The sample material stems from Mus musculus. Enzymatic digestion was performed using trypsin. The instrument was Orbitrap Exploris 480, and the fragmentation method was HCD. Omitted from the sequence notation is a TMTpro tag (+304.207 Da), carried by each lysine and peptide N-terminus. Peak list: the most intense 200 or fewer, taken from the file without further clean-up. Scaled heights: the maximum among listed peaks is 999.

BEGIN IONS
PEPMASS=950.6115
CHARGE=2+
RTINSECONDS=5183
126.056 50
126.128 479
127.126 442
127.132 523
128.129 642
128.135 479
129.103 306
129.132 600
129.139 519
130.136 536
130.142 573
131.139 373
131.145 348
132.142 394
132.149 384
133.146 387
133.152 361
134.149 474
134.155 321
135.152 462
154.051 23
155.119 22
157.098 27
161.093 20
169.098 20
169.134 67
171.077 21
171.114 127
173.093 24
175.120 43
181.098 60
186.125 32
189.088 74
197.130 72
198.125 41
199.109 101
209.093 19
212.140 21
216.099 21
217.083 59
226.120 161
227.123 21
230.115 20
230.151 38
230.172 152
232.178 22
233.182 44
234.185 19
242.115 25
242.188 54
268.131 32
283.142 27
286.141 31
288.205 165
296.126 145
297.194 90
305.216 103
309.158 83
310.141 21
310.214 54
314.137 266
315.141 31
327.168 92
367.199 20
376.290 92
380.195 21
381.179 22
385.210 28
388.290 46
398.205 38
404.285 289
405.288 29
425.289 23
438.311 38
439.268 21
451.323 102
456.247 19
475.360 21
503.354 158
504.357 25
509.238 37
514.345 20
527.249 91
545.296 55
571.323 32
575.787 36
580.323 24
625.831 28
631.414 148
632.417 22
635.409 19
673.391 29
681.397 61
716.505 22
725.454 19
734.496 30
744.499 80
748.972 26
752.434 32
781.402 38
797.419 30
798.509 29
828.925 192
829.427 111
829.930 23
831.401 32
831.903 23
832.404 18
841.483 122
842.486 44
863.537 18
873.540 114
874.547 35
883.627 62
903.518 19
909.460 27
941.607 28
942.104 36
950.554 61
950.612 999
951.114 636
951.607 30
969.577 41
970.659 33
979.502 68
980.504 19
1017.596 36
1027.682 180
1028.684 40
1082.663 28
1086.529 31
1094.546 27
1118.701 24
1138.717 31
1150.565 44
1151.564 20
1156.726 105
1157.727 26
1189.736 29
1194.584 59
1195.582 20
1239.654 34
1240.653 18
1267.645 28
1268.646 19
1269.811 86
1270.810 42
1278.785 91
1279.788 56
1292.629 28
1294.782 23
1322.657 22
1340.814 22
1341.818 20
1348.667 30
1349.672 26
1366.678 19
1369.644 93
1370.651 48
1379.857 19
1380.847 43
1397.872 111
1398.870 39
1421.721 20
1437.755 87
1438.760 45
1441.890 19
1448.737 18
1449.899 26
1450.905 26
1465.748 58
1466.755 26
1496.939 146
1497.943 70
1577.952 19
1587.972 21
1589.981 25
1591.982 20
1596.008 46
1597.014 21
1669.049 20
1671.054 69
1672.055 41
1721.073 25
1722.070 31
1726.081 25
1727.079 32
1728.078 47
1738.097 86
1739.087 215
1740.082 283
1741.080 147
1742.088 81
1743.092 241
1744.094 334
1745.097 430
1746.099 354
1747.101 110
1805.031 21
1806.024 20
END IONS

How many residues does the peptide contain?
The peptide is 9 residues long.

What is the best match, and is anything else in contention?
VVQLEGSKK
Confidence: 0.99

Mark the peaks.
950.612 parent 2+, 128.129 tag reporter, 951.114 parent 2+ iso1, 129.132 tag reporter, 130.142 tag reporter, 130.136 tag reporter, 127.132 tag reporter, 129.139 tag reporter, 126.128 tag reporter, 128.135 tag reporter, 134.149 tag reporter, 135.152 tag reporter, 127.126 tag reporter, 132.142 tag reporter, 133.146 tag reporter, 132.149 tag reporter, 131.139 tag reporter, 133.152 tag reporter, 131.145 tag reporter, 134.155 tag reporter, 404.285 b1, 1027.682 y4, 503.354 b2, 631.414 b3, 1496.939 y8, 873.540 b5, 1397.872 y7, 1156.726 y5, 305.216 tag ion, 451.323 y1, 376.290 a1, 1269.811 y6, 744.499 b4, 1497.943 y8 iso1, 883.627 y2, 1380.847 y7-NH3, 1270.810 y6 iso1, 1028.684 y4 iso1, 1398.870 y7 iso1, 942.104 parent-NH3 2+, 1017.596 b7, 874.547 b5 iso1, 970.659 y3, 1138.717 y5-H2O, 951.607 parent 2+ iso2, 405.288 b1 iso1, 941.607 parent-H2O 2+, 1449.899 b8, 748.972 y8 2+, 1157.727 y5 iso1, 1450.905 b8 iso1, 504.357 b2 iso1, 632.417 b3 iso1, 716.505 a4, 475.360 a2, 514.345 y4 2+, 725.454 b8 2+, 635.409 y6 2+, 1379.857 y7-H2O

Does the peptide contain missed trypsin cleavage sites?
The peptide has 1, after K8.

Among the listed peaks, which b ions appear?
b1, b2, b3, b4, b5, b7 and b8.

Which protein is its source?
6-phosphogluconate dehydrogenase, decarboxylating (Pgd, Q9DCD0), residues 309 to 317.

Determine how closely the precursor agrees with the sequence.
We calculate m/z 950.6060, so the error is +5.8 ppm.